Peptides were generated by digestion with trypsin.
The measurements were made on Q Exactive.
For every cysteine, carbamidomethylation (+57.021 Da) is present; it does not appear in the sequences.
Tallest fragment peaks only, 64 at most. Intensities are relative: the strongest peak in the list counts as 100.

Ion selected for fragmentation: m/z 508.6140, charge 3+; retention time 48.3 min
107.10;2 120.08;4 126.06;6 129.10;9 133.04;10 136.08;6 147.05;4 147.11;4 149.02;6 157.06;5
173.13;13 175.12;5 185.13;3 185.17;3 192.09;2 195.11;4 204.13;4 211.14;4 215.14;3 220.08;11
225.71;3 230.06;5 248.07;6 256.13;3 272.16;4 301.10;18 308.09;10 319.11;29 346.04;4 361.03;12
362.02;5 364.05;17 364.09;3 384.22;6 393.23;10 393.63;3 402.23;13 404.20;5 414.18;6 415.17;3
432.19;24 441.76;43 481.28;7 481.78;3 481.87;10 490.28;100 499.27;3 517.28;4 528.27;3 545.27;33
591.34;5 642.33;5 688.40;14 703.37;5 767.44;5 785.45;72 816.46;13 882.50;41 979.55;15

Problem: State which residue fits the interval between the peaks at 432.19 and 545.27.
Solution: Subtraction gives 113.08, which matches the residue mass of leucine or isoleucine (L/I) (113.08).

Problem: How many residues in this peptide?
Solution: 15 residues in total.

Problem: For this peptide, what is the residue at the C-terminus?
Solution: Lysine (K)

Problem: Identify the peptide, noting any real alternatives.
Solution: CSALLPPPGTKPTGK (99%)

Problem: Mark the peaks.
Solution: 147.11 -> y1 | 204.13 -> y2 | 402.23 -> y4 | 688.40 -> y7 | 785.45 -> y8 | 393.23 -> y8 2+ | 882.50 -> y9 | 441.76 -> y9 2+ | 979.55 -> y10 | 490.28 -> y10 2+ | 248.07 -> b2 | 319.11 -> b3 | 432.19 -> b4 | 545.27 -> b5 | 642.33 -> b6 | 129.10 -> y1-H2O | 384.22 -> y4-H2O | 767.44 -> y8-H2O | 481.28 -> y10-H2O 2+ | 230.06 -> b2-H2O | 301.10 -> b3-H2O | 414.18 -> b4-H2O | 133.04 -> a1 | 220.08 -> a2 | 404.20 -> a4 | 517.28 -> a5 | 185.13 -> internal AL | 195.11 -> internal PP | 211.14 -> internal LP | 256.13 -> internal PGT | 272.16 -> internal SAL

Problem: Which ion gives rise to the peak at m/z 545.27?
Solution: m/z 545.27 represents b5, namely the first 5 residues (CSALL), charge 1+.